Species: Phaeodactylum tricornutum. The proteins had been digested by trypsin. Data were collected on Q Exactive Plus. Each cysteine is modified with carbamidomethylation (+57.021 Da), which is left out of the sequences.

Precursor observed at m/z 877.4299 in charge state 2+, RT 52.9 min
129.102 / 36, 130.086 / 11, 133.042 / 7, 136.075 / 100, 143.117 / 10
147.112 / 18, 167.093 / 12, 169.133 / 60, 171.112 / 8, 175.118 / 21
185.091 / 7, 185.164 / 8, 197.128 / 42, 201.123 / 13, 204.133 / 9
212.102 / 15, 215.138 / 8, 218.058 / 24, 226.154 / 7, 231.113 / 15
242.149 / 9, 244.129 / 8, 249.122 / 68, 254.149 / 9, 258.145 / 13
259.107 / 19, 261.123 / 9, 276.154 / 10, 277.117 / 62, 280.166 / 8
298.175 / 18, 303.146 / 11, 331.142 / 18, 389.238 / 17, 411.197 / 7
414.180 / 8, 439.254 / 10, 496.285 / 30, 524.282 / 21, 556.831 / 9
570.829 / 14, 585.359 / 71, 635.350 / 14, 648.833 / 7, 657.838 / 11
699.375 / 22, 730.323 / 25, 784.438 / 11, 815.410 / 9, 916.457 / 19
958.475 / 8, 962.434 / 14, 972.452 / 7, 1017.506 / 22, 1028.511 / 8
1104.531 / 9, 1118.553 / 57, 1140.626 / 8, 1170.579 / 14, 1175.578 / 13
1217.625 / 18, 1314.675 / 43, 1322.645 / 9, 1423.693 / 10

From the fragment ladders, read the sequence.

Charge 2+ and m/z 877.4299 put the neutral mass of the precursor at 1752.845 Da.

In the y series, reading runs from the C-terminus and begins at water plus a proton (19.018):
y1 147.112: +128.094 = K
y2 276.154: +129.042 = E
y3 389.238: +113.084 = L/I
y5 585.359: +196.121 = a gap consistent with P + V
y7 815.410: +230.051 = tentatively D + D
y8 916.457: +101.047 = T
y9 1017.506: +101.049 = T
y10 1118.553: +101.047 = T
y11 1217.625: +99.072 = V
y12 1314.675: +97.050 = P
Last y -> MH+ (whole peptide): 439.18 = an unresolved gap

Combined: <gap 439.18>PVTTT<gap 230.051><gap 196.121>LEK. These steps give only the mass of each gap. L stands for leucine or isoleucine, which have the same mass.

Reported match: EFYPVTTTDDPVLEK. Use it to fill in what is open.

EFY weighs 439.174, for the gap of 439.18.
DD weighs 230.054, for the gap of 230.051.
PV weighs 196.121, for the gap of 196.121.
Calculated mass 1752.846 Da; observed 1752.845 Da.

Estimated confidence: 0.99
Peak annotations:
129.102	y1-H2O
130.086	y1-NH3
136.075	Y immonium
147.112	y1
169.133	internal PV-CO
197.128	internal PV
201.123	internal VT
249.122	a2
258.145	y2-H2O
259.107	b2-H2O
261.123	internal YP
276.154	y2
277.117	b2
280.166	internal PVT-H2O
298.175	internal PVT
389.238	y3
439.254	internal PVLE
585.359	y5
648.833	y12-H2O^2+
657.838	y12^2+
815.410	y7
916.457	y8
1017.506	y9
1118.553	y10
1217.625	y11
1314.675	y12